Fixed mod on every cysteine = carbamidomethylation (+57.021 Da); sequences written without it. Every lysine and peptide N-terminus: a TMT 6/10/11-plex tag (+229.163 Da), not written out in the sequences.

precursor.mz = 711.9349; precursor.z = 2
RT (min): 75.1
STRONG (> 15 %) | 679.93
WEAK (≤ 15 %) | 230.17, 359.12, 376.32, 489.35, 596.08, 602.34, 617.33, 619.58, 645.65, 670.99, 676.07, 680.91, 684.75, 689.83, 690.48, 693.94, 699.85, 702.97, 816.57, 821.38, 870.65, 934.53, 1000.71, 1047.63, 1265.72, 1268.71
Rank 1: ETM[+15.9949]TLILK - highly likely, 90%
Modified residues: oxidation on M3 | Molecular formula: C58[13C]8H117N11[15N]2O18S | Monoisotopic mass: 1421.8569 Da | Precursor error: -1.2 ppm | Intensity explained: 14% | Protein's organism: Homo sapiens | Precursor neutral mass: 1421.855 Da | Order not shown by the fragments: E1-L5
Assignments: {"376.32": "y1", "489.35": "y2", "690.48": "b4-H2O", "702.97": "precursor-H2O++", "821.38": "b5", "934.53": "b6"}

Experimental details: The sample under study is from Homo sapiens. Conditions of this sample: fraction: 18. Digest: trypsin. MS/MS on Orbitrap Fusion Lumos, fragmentation by CID. Fragment m/z values are accurate only to about 0.5.